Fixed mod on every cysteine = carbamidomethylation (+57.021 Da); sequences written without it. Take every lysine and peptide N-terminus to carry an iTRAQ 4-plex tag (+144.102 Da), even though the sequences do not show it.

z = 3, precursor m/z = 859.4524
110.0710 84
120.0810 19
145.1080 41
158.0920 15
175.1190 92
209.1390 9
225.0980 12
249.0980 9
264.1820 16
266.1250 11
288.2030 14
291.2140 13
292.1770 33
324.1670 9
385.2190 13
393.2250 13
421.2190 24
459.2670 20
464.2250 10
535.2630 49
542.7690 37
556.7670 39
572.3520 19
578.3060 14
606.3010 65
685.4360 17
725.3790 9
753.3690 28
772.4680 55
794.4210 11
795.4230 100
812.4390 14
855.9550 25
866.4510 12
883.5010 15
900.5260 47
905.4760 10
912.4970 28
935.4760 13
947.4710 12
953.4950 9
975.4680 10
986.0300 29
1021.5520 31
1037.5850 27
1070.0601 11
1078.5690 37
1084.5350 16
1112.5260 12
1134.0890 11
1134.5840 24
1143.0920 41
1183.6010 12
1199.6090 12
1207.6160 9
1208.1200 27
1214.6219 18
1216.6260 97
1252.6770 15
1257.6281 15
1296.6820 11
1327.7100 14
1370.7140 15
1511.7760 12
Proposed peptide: no peptide assigned
Neutral mass: 2575.335 Da

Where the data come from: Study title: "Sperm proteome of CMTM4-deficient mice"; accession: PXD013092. organism=Mus musculus. Conditions of this sample: material: sperm; itraq mix: Cmtm4 knockout and wild type. enzyme=trypsin. The peptides were measured on Q Exactive.